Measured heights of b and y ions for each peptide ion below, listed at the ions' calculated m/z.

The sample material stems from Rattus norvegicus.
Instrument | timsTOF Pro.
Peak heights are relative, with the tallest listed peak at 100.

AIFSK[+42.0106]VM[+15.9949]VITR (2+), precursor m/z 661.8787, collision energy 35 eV
1138.63	32 <y9>
991.56	45 <y8>
934.51	49 <b8>
904.53	64 <y7>
835.44	49 <b7>
734.42	82 <y6>
688.40	69 <b6>
635.35	87 <y5>
589.33	36 <b5>
488.32	100 <y4>
419.23	52 <b4>
389.25	42 <y3>
332.20	57 <b3>

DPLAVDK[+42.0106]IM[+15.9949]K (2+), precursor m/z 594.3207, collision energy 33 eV
975.55	58 <y8>
894.49	8 <b8>
862.47	73 <y7>
791.43	100 <y6>
781.41	31 <b7>
692.36	60 <y5>
611.30	19 <b6>
577.34	40 <y4>
496.28	61 <b5>
407.23	39 <y3>
397.21	71 <b4>
326.17	38 <b3>
294.15	63 <y2>

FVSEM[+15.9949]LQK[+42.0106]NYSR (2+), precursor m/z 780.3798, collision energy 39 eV
1313.62	37 <y10>
1097.54	50 <y8>
1021.50	41 <b8>
950.51	47 <y7>
851.40	16 <b7>
837.42	81 <y6>
723.34	46 <b6>
709.36	51 <y5>
610.25	80 <b5>
539.26	100 <y4>
425.21	47 <y3>
334.18	59 <b3>
262.15	75 <y2>
247.14	47 <b2>

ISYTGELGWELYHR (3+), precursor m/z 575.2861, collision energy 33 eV
1360.66	18 <y11>
1259.62	41 <y10>
1073.55	20 <y8>
960.47	57 <y7>
903.45	21 <y6>
805.88	82 <y13 2+>
762.37	61 <y12 2+>
717.37	100 <y5>
680.84	81 <y11 2+>
651.30	34 <b6>
630.31	94 <y10 2+>
588.33	60 <y4>
480.74	27 <y7 2+>
475.24	61 <y3>
465.23	58 <b4>
359.19	26 <y5 2+>